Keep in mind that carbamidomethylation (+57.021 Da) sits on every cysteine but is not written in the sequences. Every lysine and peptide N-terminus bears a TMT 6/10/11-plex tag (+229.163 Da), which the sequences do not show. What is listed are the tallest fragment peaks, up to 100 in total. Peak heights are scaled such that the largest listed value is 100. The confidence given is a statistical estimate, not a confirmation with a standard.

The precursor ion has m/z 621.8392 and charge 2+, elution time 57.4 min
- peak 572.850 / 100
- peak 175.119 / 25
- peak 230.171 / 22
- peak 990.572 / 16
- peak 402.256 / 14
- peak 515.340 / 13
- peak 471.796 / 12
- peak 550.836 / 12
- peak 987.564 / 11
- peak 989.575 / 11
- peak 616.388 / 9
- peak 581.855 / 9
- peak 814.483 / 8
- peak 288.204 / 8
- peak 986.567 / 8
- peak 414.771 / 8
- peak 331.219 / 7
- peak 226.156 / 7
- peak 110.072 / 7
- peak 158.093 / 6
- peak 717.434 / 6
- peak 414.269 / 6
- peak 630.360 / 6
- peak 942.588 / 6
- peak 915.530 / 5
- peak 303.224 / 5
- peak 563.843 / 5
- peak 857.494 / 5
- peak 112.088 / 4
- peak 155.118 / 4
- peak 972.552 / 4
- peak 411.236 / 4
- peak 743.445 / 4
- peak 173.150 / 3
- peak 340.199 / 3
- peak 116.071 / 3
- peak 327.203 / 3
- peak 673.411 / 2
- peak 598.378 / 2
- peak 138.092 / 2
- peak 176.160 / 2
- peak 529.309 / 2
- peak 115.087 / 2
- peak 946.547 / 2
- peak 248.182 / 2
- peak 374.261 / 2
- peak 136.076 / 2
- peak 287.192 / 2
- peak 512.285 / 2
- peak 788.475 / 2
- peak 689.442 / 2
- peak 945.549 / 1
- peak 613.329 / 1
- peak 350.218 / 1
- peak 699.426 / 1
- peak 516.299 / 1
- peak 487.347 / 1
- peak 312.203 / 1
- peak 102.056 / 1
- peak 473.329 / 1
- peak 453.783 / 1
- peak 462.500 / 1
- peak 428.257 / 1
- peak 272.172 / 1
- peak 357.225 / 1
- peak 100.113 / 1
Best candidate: TAITTAS[Phospho]IR
Chance of being right: 99%
Modified residues: phosphorylation on S7 | Chemical formula: C47[13C]4H93N13[15N]O19P | Calculated mass: 1241.6584 Da | Precursor mass error: +4.4 ppm | Intensity explained: 60% | Bonds covered: 8 of 8 | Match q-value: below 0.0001 | Protein's organism: Mus musculus | Measured neutral mass: 1241.664 Da | Order not shown by the fragments: none
Assignments:
112.088 → R-NH3 immonium
158.093 → y1-NH3
175.119 → y1
230.171 → tag ion
288.204 → y2
303.224 → a1
331.219 → b1
357.225 → y3-H3PO4
374.261 → a2
402.256 → b2
487.347 → a3
515.340 → b3
529.309 → y5-H3PO4
572.850 → p-H3PO4 2+
598.378 → b4-H2O
613.329 → p-NH3 2+
616.388 → b4
630.360 → y6-H3PO4
689.442 → a5
699.426 → b5-H2O
717.434 → b5
743.445 → y7-H3PO4
788.475 → b6
814.483 → y8-H3PO4
857.494 → b7-H3PO4

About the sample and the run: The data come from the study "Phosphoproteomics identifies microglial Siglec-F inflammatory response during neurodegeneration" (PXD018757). This sample is of Mus musculus origin. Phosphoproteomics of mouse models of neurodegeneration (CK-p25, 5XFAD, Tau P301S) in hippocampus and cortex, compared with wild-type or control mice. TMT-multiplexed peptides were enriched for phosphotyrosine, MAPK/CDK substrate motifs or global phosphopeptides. Proteins were cut into peptides with trypsin. Fragmentation | HCD.